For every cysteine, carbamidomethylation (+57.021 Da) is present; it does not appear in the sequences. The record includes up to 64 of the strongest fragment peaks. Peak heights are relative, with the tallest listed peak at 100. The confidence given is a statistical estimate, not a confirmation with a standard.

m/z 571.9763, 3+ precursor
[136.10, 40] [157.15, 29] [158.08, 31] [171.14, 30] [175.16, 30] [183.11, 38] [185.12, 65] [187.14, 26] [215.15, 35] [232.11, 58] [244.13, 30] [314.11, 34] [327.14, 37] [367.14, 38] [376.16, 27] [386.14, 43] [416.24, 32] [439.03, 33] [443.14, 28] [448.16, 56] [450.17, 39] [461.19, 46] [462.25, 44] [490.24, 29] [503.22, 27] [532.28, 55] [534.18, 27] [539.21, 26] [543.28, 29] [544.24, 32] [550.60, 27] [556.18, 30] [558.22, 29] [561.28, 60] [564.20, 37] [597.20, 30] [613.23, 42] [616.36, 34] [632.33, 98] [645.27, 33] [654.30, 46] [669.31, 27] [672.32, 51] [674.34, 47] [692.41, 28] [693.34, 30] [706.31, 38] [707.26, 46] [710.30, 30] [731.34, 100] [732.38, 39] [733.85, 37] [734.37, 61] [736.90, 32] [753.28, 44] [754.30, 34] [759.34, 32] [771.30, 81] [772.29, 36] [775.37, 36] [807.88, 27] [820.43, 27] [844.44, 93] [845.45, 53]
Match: QSGDVGQVVIVAITDGR, probability 0.99
Modified residues: none; Molecular formula: C72H124N22O26; Calculated mass: 1712.9057 Da; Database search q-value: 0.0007; Taxon: Trichodesmium erythraeum
Annotation:
[136.10, 40] [unknown] [157.15, 29] [y1-H2O+] [158.08, 31] [unknown] [171.14, 30] [unknown] [175.16, 30] [y1+] [183.11, 38] [unknown] [185.12, 65] [unknown] [187.14, 26] [unknown] [215.15, 35] [unknown] [232.11, 58] [y2+] [244.13, 30] [unknown] [314.11, 34] [unknown] [327.14, 37] [unknown] [367.14, 38] [unknown] [376.16, 27] [unknown] [386.14, 43] [b8++] [416.24, 32] [unknown] [439.03, 33] [unknown] [443.14, 28] [unknown] [448.16, 56] [y4+] [450.17, 39] [unknown] [461.19, 46] [unknown] [462.25, 44] [unknown] [490.24, 29] [unknown] [503.22, 27] [unknown] [532.28, 55] [unknown] [534.18, 27] [unknown] [539.21, 26] [unknown] [543.28, 29] [y5-H2O+] [544.24, 32] [b6+] [550.60, 27] [unknown] [556.18, 30] [unknown] [558.22, 29] [unknown] [561.28, 60] [y5+] [564.20, 37] [unknown] [597.20, 30] [unknown] [613.23, 42] [unknown] [616.36, 34] [unknown] [632.33, 98] [y6+] [645.27, 33] [unknown] [654.30, 46] [unknown] [669.31, 27] [unknown] [672.32, 51] [b7+] [674.34, 47] [unknown] [692.41, 28] [unknown] [693.34, 30] [unknown] [706.31, 38] [unknown] [707.26, 46] [unknown] [710.30, 30] [unknown] [731.34, 100] [y7+] [732.38, 39] [y7+ iso1] [733.85, 37] [unknown] [734.37, 61] [unknown] [736.90, 32] [unknown] [753.28, 44] [unknown] [754.30, 34] [unknown] [759.34, 32] [unknown] [771.30, 81] [b8+] [772.29, 36] [b8+ iso1] [775.37, 36] [unknown] [807.88, 27] [unknown] [820.43, 27] [unknown] [844.44, 93] [y8+] [845.45, 53] [y8+ iso1]

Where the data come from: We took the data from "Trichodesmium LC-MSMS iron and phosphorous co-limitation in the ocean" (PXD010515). The sample analysed here came from Trichodesmium erythraeum IMS101. Proteins extracted, embedded in polyacrylamide tube gel, reduced, alkylated, trypsin digested, peptides extracted; label-free LC-MS/MS on Orbitrap Fusion. Conditions of this sample: strain: IMS101. Proteolysis: trypsin. Recorded on Orbitrap Fusion. Fragment tolerance: 0.5 m/z.